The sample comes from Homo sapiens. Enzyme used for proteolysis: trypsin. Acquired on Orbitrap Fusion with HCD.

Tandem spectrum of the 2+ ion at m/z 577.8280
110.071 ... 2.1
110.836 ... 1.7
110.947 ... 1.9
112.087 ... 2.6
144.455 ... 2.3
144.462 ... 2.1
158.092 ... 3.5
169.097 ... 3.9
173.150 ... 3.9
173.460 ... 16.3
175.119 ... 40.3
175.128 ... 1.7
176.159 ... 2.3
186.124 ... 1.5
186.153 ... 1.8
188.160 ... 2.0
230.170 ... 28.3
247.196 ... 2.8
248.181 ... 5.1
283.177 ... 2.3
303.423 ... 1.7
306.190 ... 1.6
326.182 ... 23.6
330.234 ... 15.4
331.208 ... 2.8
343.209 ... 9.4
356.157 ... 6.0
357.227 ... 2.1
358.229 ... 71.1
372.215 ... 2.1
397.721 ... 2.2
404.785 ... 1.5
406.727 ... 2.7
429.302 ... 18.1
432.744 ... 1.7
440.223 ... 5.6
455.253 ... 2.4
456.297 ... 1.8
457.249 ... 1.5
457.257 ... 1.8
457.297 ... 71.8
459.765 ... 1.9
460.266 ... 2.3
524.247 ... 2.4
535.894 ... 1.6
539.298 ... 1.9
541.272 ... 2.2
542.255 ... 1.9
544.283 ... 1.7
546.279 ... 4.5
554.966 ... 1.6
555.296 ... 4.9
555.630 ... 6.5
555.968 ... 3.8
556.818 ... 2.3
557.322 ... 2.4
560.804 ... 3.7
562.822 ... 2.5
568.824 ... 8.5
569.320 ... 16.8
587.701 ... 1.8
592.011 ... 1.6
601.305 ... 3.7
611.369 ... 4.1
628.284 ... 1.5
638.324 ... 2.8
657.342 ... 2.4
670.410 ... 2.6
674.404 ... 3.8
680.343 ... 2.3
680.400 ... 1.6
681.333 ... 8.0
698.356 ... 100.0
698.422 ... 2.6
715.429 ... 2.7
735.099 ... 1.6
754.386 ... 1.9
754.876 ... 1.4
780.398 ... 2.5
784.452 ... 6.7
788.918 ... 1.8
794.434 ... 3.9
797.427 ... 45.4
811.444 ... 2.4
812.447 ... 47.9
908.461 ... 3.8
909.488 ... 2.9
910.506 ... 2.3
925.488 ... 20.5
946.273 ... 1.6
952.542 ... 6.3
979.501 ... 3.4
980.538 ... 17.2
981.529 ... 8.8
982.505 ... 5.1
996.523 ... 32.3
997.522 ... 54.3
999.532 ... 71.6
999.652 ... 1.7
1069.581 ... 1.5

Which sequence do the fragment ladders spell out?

In neutral form, the 2+ precursor at m/z 577.8280 has a mass of 1153.641 Da.

For the y series, read from the C-terminus and start from water plus a proton (19.018):
y1 175.119: +156.101 = R
y3 343.209: +168.090 = a gap, perhaps A + P
y4 457.249: +114.040 = N
y5 544.283: +87.034 = S
y6 601.305: +57.022 = G
y7 698.356: +97.051 = P
y8 797.427: +99.071 = V
Delta (MH+ - last y): 357.22 = Q with the terminal +229.16

The b ladder begins at 1.007 (a proton) and is read from the N-terminus:
b1 358.229: +357.222 = Q with the terminal +229.16
b2 457.297: +99.068 = V
b4 611.369: +154.072 = a gap, perhaps G + P
b6 812.447: +201.078 = a gap, perhaps N + S
b7 909.488: +97.041 = P
b8 980.538: +71.050 = A
Spacing between the final b ion and MH+ minus water: 156.10 = R

This spectrum was matched to [TMT6plex]-QVPGSNPAR, which has a computed mass of 1153.641 Da.

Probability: 99%
Marked peaks: 112.087 (R-NH3 immonium) | 158.092 (y_1-NH3) | 169.097 (internal-PA) | 175.119 (y_1) | 230.170 (cleaved tag) | 326.182 (y_3-NH3) | 330.234 (a_1) | 343.209 (y_3) | 356.157 (internal-PGSN) | 358.229 (b_1) | 429.302 (a_2) | 440.223 (y_4-NH3) | 457.249 (y_4) | 457.297 (b_2) | 524.247 (internal-PGSNPA) | 544.283 (y_5) | 568.824 (prec-H2O^2+) | 569.320 (prec-NH3^2+) | 601.305 (y_6) | 611.369 (b_4) | 680.343 (y_7-H2O) | 680.400 (b_5-H2O) | 681.333 (y_7-NH3) | 698.356 (y_7) | 780.398 (y_8-NH3) | 784.452 (a_6) | 794.434 (b_6-H2O) | 797.427 (y_8) | 812.447 (b_6) | 909.488 (b_7) | 952.542 (a_8) | 980.538 (b_8)